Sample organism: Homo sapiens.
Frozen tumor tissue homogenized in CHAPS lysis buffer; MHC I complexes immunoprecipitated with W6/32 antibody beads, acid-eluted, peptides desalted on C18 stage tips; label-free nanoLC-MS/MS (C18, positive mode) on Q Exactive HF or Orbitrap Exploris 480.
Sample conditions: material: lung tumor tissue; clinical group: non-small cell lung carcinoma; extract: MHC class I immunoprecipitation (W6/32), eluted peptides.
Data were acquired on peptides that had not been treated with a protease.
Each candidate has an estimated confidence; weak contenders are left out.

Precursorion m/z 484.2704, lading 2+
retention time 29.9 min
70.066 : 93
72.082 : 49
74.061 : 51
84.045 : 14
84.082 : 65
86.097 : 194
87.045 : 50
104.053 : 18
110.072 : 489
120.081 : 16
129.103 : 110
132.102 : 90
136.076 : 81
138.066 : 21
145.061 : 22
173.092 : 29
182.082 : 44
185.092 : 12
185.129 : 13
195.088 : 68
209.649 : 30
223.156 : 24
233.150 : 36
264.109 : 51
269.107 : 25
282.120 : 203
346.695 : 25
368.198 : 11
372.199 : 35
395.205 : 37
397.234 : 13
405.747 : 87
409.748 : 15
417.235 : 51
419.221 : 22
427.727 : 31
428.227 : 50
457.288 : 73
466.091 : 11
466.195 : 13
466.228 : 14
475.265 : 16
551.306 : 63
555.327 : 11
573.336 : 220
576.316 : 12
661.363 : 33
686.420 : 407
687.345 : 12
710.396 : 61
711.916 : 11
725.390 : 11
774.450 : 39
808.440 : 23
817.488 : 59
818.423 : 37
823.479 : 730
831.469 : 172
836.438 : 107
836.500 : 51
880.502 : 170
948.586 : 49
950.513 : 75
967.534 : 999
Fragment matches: 132.10 y1 +L, 233.15 y2 +T, 417.24 y4 +PS, 573.34 y5 +R, 686.42 y6 +I, 823.48 y7 +H, 880.50 y8 +G, 145.06 b2 +SG, 282.12 b3 +H, 395.21 b4 +I, 551.31 b5 +R, 368.20 b7^2+ +PS, 836.44 b8 +T, 555.33 y5-H2O, 264.11 b3-H2O, 818.42 b8-H2O, 808.44 a8, 475.27 p-H2O^2+, 967.53 p, 185.09 internal-PS, 195.09 internal-GH, 70.07 immonium P, 74.06 immonium T, 86.10 immonium L/I, 110.07 immonium H
Peptide candidates:
* SGHIRPSTL: 0.99
Elemental formula: C41H70N14O13
Calculated mass: 966.5247 Da
Backbone bonds with an ion: 7 of 8
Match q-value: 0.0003
Precursor neutral mass: 966.526 Da
Order taken from the database: P6-S7